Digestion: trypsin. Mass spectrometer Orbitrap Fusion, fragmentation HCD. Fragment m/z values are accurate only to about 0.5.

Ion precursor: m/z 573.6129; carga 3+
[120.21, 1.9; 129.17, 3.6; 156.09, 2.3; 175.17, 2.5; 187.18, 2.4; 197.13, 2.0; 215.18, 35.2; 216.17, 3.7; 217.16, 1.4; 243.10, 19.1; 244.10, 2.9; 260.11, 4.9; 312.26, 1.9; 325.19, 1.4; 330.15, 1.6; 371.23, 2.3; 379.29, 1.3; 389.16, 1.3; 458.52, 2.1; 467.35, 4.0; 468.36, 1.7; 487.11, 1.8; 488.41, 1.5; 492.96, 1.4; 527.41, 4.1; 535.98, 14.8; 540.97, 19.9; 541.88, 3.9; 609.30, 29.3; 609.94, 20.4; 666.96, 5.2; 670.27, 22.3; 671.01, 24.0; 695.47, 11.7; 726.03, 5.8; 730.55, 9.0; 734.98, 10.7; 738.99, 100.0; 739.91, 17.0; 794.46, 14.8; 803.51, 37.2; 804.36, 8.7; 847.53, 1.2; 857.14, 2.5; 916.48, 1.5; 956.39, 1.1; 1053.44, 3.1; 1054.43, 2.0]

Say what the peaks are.
156.09 (y1), 609.30 (y9(2+)), 666.96 (y10(2+)), 738.99 (y12(2+)), 803.51 (y13(2+)), 243.10 (b2), 1053.44 (y8-17), 794.46 (y13-18(2+)), 215.18 (a2), 535.98 (y8(2+) or b10-18(2+)), 695.47 (y11(2+) or b12-18(2+)), 1054.43 (y8-17 M+1)

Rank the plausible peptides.
IESGDFPVNEYRRH (confidence 99%)

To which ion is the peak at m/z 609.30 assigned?
m/z 609.30 is y9(2+): the last 9 residues (FPVNEYRRH), charge 2+.

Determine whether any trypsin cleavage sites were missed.
Yes, 2; the enzyme did not cut after R12 and R13.